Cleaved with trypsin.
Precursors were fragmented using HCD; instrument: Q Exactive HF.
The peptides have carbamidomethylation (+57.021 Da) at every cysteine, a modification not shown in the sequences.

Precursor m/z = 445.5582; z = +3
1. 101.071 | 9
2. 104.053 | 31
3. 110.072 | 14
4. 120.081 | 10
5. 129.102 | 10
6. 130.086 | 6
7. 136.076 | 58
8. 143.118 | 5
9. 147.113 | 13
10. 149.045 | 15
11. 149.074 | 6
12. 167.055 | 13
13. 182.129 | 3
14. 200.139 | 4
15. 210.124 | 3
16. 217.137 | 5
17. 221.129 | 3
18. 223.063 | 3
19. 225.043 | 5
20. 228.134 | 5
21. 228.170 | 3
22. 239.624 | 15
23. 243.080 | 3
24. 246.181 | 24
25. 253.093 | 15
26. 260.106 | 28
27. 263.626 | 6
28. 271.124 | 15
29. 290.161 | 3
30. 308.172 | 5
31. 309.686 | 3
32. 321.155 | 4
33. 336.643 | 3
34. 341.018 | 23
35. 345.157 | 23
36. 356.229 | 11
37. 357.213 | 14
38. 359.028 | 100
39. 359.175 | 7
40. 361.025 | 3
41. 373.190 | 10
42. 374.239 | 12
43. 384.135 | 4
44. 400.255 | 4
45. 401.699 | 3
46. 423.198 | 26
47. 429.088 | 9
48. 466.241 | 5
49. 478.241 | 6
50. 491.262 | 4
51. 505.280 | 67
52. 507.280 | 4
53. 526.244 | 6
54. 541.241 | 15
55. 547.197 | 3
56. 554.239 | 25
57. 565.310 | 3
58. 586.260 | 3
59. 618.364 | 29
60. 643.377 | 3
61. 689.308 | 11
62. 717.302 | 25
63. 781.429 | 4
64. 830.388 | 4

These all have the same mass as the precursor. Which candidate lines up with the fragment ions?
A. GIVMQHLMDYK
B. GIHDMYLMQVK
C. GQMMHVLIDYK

B, which is GIHDMYLMQVK. Looking at matched b and y ions, we get 1 for A, 12 for B and 1 for C.

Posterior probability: 99%
Assignments: 101.071 = imm Q; 104.053 = imm M; 110.072 = imm H; 129.102 = y1-18; 130.086 = y1-17; 136.076 = imm Y; 143.118 = a2; 147.113 = y1; 200.139 = internal QV-28; 228.134 = internal QV; 228.170 = y2-18; 246.181 = y2; 253.093 = internal HD; 260.106 = internal MQ; 290.161 = b3-18; 308.172 = b3; 309.686 = y5(2+); 356.229 = y3-18; 357.213 = y3-17; 359.175 = internal MQV; 373.190 = internal LMQ; 374.239 = y3; 384.135 = internal HDM; 423.198 = b4; 505.280 = y4; 526.244 = a5; 547.197 = internal HDMY; 554.239 = b5; 618.364 = y5; 689.308 = a6; 717.302 = b6; 781.429 = y6; 830.388 = b7